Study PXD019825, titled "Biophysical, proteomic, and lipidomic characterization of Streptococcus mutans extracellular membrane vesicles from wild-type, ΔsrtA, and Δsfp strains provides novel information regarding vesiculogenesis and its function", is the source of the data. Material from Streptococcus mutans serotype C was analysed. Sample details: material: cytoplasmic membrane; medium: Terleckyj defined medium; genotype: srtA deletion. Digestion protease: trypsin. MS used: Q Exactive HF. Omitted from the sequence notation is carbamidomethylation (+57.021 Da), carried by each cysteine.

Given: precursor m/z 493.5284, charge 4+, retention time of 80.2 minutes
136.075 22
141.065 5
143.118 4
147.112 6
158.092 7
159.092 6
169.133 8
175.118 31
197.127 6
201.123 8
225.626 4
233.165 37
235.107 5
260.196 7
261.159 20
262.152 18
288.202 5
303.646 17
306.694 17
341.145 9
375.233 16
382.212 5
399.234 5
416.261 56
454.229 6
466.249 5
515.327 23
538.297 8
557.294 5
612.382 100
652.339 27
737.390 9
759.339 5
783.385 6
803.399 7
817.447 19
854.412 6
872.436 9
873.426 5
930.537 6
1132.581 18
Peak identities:
- y1-17, 158.092
- int(PV-28), 169.133
- y1, 175.118
- int(PV), 197.127
- int(IS), 201.123
- a2, 233.165
- b2, 261.159
- y2, 288.202
- y5^2, 306.694
- y3-17, 399.234
- y3, 416.261
- y4, 515.327
- y5, 612.382
- b7, 817.447
- b8, 930.537
- b10, 1132.581
Matches: {"IFIKGEEISDLNPVQLR": 0.99}
Calculated mass: 1970.0837 Da
Precursor mass error: +0.4 ppm
Observed mass: 1970.084 Da